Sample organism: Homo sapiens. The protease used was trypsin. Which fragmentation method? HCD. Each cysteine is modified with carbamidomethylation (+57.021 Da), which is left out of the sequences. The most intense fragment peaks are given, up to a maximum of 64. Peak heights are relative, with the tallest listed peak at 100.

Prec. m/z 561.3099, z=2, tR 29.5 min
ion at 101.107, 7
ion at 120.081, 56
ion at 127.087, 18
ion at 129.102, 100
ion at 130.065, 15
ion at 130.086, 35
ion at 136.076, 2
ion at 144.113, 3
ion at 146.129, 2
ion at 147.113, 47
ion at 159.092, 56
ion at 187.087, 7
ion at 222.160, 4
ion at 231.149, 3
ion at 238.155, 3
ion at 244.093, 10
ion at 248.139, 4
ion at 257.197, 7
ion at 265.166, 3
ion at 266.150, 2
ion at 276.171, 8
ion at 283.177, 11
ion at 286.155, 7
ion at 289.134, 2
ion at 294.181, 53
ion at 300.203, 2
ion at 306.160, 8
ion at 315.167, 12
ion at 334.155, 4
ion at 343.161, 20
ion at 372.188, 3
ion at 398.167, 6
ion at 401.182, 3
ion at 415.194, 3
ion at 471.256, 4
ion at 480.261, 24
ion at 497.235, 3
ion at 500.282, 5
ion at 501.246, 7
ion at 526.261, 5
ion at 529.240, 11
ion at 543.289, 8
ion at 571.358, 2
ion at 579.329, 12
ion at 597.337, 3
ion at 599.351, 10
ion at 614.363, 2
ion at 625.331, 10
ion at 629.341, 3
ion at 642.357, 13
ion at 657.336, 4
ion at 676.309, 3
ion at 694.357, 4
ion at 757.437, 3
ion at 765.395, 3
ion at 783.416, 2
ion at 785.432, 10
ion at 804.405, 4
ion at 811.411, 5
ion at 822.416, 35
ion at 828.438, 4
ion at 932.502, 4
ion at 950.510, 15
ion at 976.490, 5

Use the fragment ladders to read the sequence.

From precursor m/z 561.3099 and charge 2+, the neutral mass comes to 1120.605 Da.

The y ions, taken from the C-terminus, build up from water plus a proton (19.018):
y1 147.113: +128.095 = K
y2 294.181: +147.068 = F
y3 480.261: +186.080 = W
y4 579.329: +99.068 = V
y5 694.357: +115.028 = D
y6 765.395: +71.038 = A
y7 822.416: +57.021 = G
y8 950.510: +128.094 = K
Gap between the last y ion and the whole peptide (MH+): 171.10 = K with the terminal +43.01

The b-ion series, read from the N-terminus, with a start of 1.007 (one proton):
b ion 300.203: +299.196 = a gap, not read here
b ion 543.289: +243.086 = a gap that fits D + Q, or E + N, or G + W (order open)
b ion 642.357: +99.068 = V
b ion 828.438: +186.081 = W
Delta (MH+ - H2O - last b): 275.16 = a gap that fits F + K (order open)

The matching peptide is [+43.0058]-KKGADVWFK; 1120.603 Da is its calculated mass.

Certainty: very strong
What each peak is: {"imm. K": 101.107, "imm. F": 120.081, "y1-H2O": 129.102, "y1-NH3": 130.086, "a1": 144.113, "y1": 147.113, "imm. W": 159.092, "int. GAD": 244.093, "y2-H2O": 276.171, "b2-NH3": 283.177, "int. VW": 286.155, "y2": 294.181, "b2": 300.203, "int. WF-CO": 306.160, "int. WF": 334.155, "int. GADV": 343.161, "int. KGAD": 372.188, "int. DVW": 401.182, "y3": 480.261, "b5-NH3": 526.261, "b5": 543.289, "y4": 579.329, "a6": 614.363, "b6-NH3": 625.331, "b6": 642.357, "y5": 694.357, "y6": 765.395, "y7-H2O": 804.405, "b7-NH3": 811.411, "y7": 822.416, "b7": 828.438, "y8-H2O": 932.502, "y8": 950.510}